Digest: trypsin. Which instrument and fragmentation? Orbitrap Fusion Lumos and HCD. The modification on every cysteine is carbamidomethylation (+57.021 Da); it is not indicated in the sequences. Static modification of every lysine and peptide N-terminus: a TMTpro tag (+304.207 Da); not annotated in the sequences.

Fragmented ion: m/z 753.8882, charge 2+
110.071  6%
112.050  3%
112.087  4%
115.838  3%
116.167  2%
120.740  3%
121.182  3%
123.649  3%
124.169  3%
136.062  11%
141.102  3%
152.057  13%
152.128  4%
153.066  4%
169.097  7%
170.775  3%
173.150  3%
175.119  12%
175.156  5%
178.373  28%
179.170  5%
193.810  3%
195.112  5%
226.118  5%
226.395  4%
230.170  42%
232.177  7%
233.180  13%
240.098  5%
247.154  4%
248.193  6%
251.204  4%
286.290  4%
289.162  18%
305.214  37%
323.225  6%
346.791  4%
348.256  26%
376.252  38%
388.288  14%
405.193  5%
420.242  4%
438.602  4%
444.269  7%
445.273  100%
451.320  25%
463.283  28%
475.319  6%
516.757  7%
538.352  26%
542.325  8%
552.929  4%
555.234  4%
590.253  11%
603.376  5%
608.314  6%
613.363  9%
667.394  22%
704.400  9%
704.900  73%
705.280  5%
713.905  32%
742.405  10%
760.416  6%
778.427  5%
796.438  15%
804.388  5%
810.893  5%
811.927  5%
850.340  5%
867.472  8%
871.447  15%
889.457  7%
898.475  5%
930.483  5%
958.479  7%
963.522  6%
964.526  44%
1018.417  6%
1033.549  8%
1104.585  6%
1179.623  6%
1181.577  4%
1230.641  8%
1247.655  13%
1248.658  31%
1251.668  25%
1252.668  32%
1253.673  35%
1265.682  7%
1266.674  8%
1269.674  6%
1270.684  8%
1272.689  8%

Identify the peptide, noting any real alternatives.
AS(ph)PAEESK
Certainty: high

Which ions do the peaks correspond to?
b2-H3PO4 at 445.27 | precursor-H3PO4²⁺ at 704.90 | y6 at 964.53 | b1 at 376.25 | intact tag at 305.21 | y2 at 538.35 | a1 at 348.26 | y1 at 451.32 | y3 at 667.39 | y4 at 796.44 | b6-H3PO4 at 871.45 | b5-H3PO4 at 742.41 | b4-H3PO4 at 613.36 | y7-H3PO4 at 1033.55 | b3-H3PO4 at 542.33 | y5 at 867.47 | b7-H3PO4 at 958.48 | y4-H2O at 778.43

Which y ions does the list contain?
y1, y2, y3, y4, y5 and y6.

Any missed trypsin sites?
No missed sites.